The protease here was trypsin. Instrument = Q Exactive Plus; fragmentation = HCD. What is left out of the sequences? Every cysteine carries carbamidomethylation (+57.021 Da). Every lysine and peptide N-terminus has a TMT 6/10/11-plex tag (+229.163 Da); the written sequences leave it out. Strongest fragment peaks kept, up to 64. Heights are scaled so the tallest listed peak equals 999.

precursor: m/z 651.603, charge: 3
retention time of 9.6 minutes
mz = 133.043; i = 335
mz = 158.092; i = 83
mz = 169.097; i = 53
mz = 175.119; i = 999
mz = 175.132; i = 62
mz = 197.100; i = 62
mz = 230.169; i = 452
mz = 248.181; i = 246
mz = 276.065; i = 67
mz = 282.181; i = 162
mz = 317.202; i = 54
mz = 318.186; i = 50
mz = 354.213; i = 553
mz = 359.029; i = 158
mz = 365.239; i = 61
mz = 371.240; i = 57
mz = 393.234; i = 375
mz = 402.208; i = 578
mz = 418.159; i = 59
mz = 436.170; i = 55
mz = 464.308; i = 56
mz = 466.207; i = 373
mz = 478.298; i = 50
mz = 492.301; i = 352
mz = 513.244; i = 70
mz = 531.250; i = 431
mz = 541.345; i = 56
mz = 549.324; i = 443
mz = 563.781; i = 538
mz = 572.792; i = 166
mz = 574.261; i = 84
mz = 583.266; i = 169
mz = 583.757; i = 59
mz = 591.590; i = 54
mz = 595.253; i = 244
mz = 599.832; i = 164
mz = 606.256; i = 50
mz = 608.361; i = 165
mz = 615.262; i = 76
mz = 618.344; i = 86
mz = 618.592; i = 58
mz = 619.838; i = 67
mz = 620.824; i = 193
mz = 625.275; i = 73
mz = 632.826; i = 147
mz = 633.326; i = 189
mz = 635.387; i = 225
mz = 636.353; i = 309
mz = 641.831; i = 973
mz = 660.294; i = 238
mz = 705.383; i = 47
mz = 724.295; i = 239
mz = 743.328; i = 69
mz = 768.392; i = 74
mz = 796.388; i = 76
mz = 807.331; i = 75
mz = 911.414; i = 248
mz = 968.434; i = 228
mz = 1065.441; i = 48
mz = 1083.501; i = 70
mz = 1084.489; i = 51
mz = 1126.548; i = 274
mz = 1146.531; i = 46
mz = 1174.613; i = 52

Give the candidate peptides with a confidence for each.
YVGSCDGNM[+15.9949]EEGSM[+15.9949]R
Match confidence: 0.99

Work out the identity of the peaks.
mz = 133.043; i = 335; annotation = imm(C(cam))
mz = 158.092; i = 83; annotation = y1-NH3
mz = 169.097; i = 53; annotation = unknown
mz = 175.119; i = 999; annotation = y1
mz = 175.132; i = 62; annotation = unknown
mz = 197.100; i = 62; annotation = unknown
mz = 230.169; i = 452; annotation = intact tag
mz = 248.181; i = 246; annotation = unknown
mz = 276.065; i = 67; annotation = unknown
mz = 282.181; i = 162; annotation = unknown
mz = 317.202; i = 54; annotation = unknown
mz = 318.186; i = 50; annotation = unknown
mz = 354.213; i = 553; annotation = unknown
mz = 359.029; i = 158; annotation = unknown
mz = 365.239; i = 61; annotation = a1
mz = 371.240; i = 57; annotation = unknown
mz = 393.234; i = 375; annotation = b1
mz = 402.208; i = 578; annotation = y4-CH4SO
mz = 418.159; i = 59; annotation = unknown
mz = 436.170; i = 55; annotation = y7++
mz = 464.308; i = 56; annotation = a2
mz = 466.207; i = 373; annotation = y4
mz = 478.298; i = 50; annotation = unknown
mz = 492.301; i = 352; annotation = b2
mz = 513.244; i = 70; annotation = unknown
mz = 531.250; i = 431; annotation = y5-CH4SO
mz = 541.345; i = 56; annotation = unknown
mz = 549.324; i = 443; annotation = b3
mz = 563.781; i = 538; annotation = unknown
mz = 572.792; i = 166; annotation = unknown
mz = 574.261; i = 84; annotation = unknown
mz = 583.266; i = 169; annotation = unknown
mz = 583.757; i = 59; annotation = unknown
mz = 591.590; i = 54; annotation = unknown
mz = 595.253; i = 244; annotation = y5
mz = 599.832; i = 164; annotation = unknown
mz = 606.256; i = 50; annotation = unknown
mz = 608.361; i = 165; annotation = a4
mz = 615.262; i = 76; annotation = unknown
mz = 618.344; i = 86; annotation = b4-H2O
mz = 618.592; i = 58; annotation = unknown
mz = 619.838; i = 67; annotation = unknown
mz = 620.824; i = 193; annotation = unknown
mz = 625.275; i = 73; annotation = unknown
mz = 632.826; i = 147; annotation = unknown
mz = 633.326; i = 189; annotation = unknown
mz = 635.387; i = 225; annotation = unknown
mz = 636.353; i = 309; annotation = b4
mz = 641.831; i = 973; annotation = unknown
mz = 660.294; i = 238; annotation = y6-CH4SO
mz = 705.383; i = 47; annotation = unknown
mz = 724.295; i = 239; annotation = y6
mz = 743.328; i = 69; annotation = unknown
mz = 768.392; i = 74; annotation = a5
mz = 796.388; i = 76; annotation = b5
mz = 807.331; i = 75; annotation = y7-CH4SO
mz = 911.414; i = 248; annotation = b6
mz = 968.434; i = 228; annotation = b7
mz = 1065.441; i = 48; annotation = b8-NH3
mz = 1083.501; i = 70; annotation = unknown
mz = 1084.489; i = 51; annotation = unknown
mz = 1126.548; i = 274; annotation = unknown
mz = 1146.531; i = 46; annotation = unknown
mz = 1174.613; i = 52; annotation = unknown

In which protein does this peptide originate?
Aspartyl/glutamyl-tRNA(Asn/Gln) amidotransferase subunit B (gatB, A0A5P6NAG8), residues 193 to 207.

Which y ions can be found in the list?
y1, y4, y5, y6 and y7.

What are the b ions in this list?
b1, b2, b3, b4, b5, b6 and b7.